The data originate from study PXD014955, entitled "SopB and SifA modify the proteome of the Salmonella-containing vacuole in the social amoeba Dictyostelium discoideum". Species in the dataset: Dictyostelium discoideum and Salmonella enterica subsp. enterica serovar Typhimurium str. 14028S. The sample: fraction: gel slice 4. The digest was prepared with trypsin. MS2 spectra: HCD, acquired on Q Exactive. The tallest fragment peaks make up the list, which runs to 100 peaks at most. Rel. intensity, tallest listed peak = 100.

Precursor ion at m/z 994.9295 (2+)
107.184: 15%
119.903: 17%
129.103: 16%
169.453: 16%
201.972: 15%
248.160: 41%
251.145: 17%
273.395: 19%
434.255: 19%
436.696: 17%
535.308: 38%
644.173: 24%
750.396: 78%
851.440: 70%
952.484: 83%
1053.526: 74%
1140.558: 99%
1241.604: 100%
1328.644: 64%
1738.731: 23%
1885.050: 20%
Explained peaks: 248.16 y2, 434.26 y4, 535.31 y5, 750.40 y7, 851.44 y8, 952.48 y9, 1053.53 y10, 1140.56 y11, 1241.60 y12, 1328.64 y13, 644.17 b6-NH3
Possible peptides:
1. SDDDNNSTSTTTTNTSVTK [high, 99%]
PTMs: none
Molecular formula: C75H125N23O40
Theoretical neutral mass: 1987.8454 Da
Backbone bonds with an ion: 10 of 18
Neutral mass: 1987.844 Da
Stretches of unproven order: S1-N6, T13-N14, S16-V17, T18-K19